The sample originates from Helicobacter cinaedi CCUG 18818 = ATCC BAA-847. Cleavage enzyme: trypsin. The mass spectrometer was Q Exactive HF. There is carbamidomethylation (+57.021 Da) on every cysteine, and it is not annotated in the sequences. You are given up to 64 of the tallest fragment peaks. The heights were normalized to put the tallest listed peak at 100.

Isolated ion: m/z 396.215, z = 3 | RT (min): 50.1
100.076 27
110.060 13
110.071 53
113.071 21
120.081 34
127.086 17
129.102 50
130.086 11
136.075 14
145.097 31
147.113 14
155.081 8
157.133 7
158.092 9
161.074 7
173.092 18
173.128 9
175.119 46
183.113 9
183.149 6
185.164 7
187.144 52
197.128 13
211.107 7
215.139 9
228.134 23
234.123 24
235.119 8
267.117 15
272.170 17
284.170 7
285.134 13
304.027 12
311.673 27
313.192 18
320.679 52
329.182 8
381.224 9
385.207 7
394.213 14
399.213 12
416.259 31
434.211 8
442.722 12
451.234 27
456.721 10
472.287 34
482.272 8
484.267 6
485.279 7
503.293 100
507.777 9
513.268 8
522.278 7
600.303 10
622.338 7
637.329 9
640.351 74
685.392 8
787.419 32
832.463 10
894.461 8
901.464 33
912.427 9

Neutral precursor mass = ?
The expression (m/z − 1.00728) × 3 evaluates to 1185.623 Da.

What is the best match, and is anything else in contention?
ATINFHSGAIR, probability 0.99

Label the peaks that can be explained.
110.071 [immonium H] | 120.081 [immonium F] | 145.097 [a_2] | 155.081 [b_2-H2O] | 158.092 [y_1-NH3] | 173.092 [b_2] | 175.119 [y_1] | 187.144 [internal-TI-CO] | 197.128 [internal-TI-H2O] | 215.139 [internal-TI] | 228.134 [internal-IN] | 285.134 [internal-FH] | 311.673 [y_6-H2O²⁺] | 320.679 [y_6²⁺] | 329.182 [internal-TIN] | 385.207 [y_7-H2O²⁺] | 394.213 [y_7²⁺] | 416.259 [y_4] | 442.722 [y_8-NH3²⁺] | 451.234 [y_8²⁺] | 485.279 [y_5-H2O] | 503.293 [y_5] | 507.777 [y_9²⁺] | 622.338 [y_6-H2O] | 640.351 [y_6] | 787.419 [y_7] | 901.464 [y_8]

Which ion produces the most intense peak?
m/z 503.293, ion y_5, the last 5 residues (SGAIR), charge 1+.

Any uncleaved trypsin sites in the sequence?
No, none.